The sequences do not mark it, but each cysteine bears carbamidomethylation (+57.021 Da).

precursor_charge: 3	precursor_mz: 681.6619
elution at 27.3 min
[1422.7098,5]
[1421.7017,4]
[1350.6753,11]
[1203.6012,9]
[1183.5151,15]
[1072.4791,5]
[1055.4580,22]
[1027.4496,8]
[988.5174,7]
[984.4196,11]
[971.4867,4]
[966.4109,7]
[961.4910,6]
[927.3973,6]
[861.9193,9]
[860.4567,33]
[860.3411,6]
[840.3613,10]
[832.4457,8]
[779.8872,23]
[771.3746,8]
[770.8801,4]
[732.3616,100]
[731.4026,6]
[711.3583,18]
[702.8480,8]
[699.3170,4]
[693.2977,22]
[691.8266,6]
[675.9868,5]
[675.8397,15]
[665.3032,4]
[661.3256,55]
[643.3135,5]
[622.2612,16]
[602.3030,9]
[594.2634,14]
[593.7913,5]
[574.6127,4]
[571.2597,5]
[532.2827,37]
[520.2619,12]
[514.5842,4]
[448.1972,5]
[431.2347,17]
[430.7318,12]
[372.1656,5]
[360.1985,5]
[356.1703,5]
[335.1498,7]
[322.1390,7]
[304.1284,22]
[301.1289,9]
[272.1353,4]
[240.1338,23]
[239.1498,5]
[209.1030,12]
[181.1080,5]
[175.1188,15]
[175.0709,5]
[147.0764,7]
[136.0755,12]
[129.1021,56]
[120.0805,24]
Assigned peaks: 120.0805: imm. F, 136.0755: imm. Y, 147.0764: a2, 175.0709: b2, 175.1188: y1, 181.1080: int. HA-CO, 209.1030: int. HA, 272.1353: y2-NH3, 301.1289: int. YH, 304.1284: b3-H2O, 322.1390: b3, 356.1703: int. HAF, 360.1985: y3, 372.1656: int. YHA, 430.7318: y8++, 431.2347: y4, 448.1972: int. FYH, 532.2827: y5, 574.6127: y16+++, 593.7913: y12-NH3++, 594.2634: a5, 602.3030: y12++, 622.2612: b5, 643.3135: y6-H2O, 661.3256: y6, 665.3032: a6, 675.8397: y13++, 675.9868: parent-NH3+++, 691.8266: b13++, 693.2977: b6, 702.8480: y14-NH3++, 711.3583: y14++, 732.3616: y7, 770.8801: y15-H2O++, 771.3746: y15-NH3++, 779.8872: y15++, 840.3613: b7, 860.4567: y8, 927.3973: b8, 966.4109: b9-H2O, 971.4867: y9-NH3, 984.4196: b9, 988.5174: y9, 1055.4580: b10, 1183.5151: b11, 1203.6012: y12, 1350.6753: y13, 1421.7017: y14, 1422.7098: y14 iso1
Interpretation: SSFYHAFSGAQKAETAANR
Confidence in the match: 0.99
Not ruled out: n/a
Modifications: none
Neutral mass: 2041.964 Da
Order not shown by the fragments: A17-N18

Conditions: The origin of the sample is Homo sapiens. Sample details: clinical group: histologically normal; time: adult; material: natural killer cells; extract: basic reversed-phase peptide fractionation; method: basic reversed-phase fractionation, LTQ Orbitrap Elite; fraction: 01. Acquired with HCD fragmentation.